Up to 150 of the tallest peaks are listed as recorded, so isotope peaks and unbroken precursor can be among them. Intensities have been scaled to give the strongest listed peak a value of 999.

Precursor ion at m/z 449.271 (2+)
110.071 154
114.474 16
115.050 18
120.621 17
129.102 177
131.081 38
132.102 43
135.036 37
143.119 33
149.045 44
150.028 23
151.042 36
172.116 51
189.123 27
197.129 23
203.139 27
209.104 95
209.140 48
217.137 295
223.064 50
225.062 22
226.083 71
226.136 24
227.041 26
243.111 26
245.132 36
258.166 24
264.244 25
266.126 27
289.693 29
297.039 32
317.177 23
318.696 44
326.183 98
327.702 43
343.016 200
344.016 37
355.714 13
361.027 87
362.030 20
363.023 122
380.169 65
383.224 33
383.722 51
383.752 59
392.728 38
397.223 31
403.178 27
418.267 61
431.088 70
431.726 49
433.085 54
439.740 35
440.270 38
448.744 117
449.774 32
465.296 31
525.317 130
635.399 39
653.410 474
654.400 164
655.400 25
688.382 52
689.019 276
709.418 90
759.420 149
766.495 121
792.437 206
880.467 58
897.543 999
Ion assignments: 132.102: y1, 189.123: y2, 326.183: y3, 397.223: y4, 525.317: y5, 653.410: y6, 766.495: y7, 383.752: y7++, 245.132: b2, 709.418: b6, 383.722: b7++, 318.696: y6-NH3++, 217.137: a2, 440.270: prec-H2O++, 266.126: AHG internal, 465.296: KKAH internal, 110.071: imm H
Assignment: MLKKAHGL
Match probability: 0.99
Molecular formula: C40H72N12O9S; Intensity explained: 30%; Bonds covered: 7 of 7; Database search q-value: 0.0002; Source protein: Nuclear mitotic apparatus protein 1 (NUMA1, Q14980); Protein positions: 1439-1446; Precursor neutral mass: 896.527 Da

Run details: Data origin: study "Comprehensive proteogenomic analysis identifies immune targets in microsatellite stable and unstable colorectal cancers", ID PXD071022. The specimen is from Homo sapiens. Prep note: protease digestion skipped. What were the spectra measured on? Orbitrap Ascend.